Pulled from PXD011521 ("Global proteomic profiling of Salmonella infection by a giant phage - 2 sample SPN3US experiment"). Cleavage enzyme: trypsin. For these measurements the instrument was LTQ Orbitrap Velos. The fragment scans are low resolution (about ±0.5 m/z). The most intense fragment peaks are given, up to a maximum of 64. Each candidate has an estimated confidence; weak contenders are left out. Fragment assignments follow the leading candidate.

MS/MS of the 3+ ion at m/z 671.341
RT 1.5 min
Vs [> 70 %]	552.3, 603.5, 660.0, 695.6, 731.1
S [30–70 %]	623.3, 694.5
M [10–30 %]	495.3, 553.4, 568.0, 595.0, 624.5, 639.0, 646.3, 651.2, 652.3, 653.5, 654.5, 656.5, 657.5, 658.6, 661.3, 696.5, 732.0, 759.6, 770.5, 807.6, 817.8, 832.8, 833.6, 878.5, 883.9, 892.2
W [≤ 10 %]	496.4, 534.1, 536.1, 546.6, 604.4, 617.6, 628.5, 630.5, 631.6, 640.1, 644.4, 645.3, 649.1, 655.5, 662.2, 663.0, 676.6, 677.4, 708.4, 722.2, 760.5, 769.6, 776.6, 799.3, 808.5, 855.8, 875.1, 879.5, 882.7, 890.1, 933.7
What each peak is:
495.3  y4
552.3  y5 +G
623.3  y6 +A
694.5  y7 +A
807.6  y8 +L
878.5  y9 +A
568.0  b11++
660.0  b13++ +AL
695.6  b14++ +A
731.1  b15++ +A
759.6  b16++ +G
890.1  b18++ +FN
933.7  b19++ +S
603.5  y12++ or b12++
496.4  y4 13C
553.4  y5 13C
624.5  y6 13C
808.5  y8 13C
What it could be: {"AAIDDAIHQAQALAAGFNSK": "secure, 99%"}
Elemental formula: C87H138N26O29; Calculated mass: 2011.0123 Da; Matched intensity: 59%; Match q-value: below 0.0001; Stretches of unproven order: A1-Q11, F17-N18